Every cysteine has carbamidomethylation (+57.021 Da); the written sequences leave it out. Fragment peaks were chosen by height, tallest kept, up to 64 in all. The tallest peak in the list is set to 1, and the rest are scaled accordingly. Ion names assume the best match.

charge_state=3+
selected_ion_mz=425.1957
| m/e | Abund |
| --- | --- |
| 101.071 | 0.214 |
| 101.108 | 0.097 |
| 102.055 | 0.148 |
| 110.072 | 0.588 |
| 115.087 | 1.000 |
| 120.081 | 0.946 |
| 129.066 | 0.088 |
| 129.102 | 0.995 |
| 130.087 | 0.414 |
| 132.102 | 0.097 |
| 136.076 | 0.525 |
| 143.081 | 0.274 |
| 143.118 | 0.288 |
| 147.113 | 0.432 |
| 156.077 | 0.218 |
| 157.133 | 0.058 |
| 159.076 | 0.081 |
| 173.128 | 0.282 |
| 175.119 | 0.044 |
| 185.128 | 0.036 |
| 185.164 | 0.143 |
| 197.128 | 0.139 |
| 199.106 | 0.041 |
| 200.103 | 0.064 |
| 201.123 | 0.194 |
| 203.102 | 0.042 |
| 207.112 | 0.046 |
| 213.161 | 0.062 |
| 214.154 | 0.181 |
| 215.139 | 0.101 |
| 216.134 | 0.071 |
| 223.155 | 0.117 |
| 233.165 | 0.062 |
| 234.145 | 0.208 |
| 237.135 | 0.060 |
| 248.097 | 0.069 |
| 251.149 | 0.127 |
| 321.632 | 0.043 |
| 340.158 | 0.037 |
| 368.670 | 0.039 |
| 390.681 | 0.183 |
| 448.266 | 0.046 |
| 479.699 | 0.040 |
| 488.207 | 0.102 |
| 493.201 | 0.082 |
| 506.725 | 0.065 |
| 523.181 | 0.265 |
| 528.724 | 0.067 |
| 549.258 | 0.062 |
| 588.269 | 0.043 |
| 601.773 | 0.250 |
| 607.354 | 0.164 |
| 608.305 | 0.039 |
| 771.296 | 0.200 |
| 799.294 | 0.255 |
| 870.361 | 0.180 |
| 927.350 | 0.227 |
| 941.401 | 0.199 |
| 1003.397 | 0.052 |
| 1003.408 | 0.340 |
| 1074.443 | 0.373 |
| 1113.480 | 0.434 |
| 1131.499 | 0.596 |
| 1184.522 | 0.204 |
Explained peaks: none
Top candidate: none found
Neutral mass: 1272.565 Da

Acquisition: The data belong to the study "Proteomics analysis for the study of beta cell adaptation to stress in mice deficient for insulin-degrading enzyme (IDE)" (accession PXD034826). The biological source of the sample is Mus musculus. Sample details: strain: NOD; material: pancreatic islets. Protease for the digest: trypsin. Spectra were acquired on timsTOF. Fragment m/z values are singly charged equivalents where a charge could be assigned, and as recorded otherwise.